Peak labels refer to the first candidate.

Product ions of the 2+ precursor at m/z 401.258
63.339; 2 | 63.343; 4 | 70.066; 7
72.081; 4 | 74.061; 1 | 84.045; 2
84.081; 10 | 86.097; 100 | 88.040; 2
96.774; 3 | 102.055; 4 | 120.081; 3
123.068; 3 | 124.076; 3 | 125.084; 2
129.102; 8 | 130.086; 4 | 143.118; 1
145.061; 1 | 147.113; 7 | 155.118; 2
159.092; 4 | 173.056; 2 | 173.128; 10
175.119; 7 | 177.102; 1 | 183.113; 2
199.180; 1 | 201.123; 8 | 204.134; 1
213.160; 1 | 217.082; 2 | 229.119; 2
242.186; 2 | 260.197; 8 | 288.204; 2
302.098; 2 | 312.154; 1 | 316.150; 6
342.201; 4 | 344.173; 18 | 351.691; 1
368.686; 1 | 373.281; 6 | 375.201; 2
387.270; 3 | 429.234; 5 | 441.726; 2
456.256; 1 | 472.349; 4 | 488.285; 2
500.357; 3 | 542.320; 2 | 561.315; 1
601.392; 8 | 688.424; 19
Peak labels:
* 147.113 = y1+ +K
* 260.197 = y2+ +L
* 373.281 = y3+ +L
* 472.349 = y4+ +V
* 217.082 = b2+ +ES
* 429.234 = b4+ +LV
* 542.320 = b5+ +L
* 129.102 = y1-H2O+
* 130.086 = y1-NH3+
* 242.186 = y2-H2O+
* 312.154 = b3-H2O+
* 102.055 = a1+
* 173.128 = internal SL-CO
* 183.113 = internal SL-H2O
* 201.123 = internal SL
* 213.160 = internal LV
* 72.081 = imm(V)
* 84.045 = imm(E-H2O)
* 84.081 = imm(K-NH3)
* 86.097 = imm(L/I)
Plausible peptides:
- ESLVLLK (95%)
Formula: C37H68N8O11 | Monoisotopic mass: 800.5008 Da | Cleavages seen: 5 of 6 | Residues whose order the peaks leave open: E1-S2

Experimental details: The peptides come from proteins digested with trypsin. Spectra were recorded on Q Exactive using HCD fragmentation.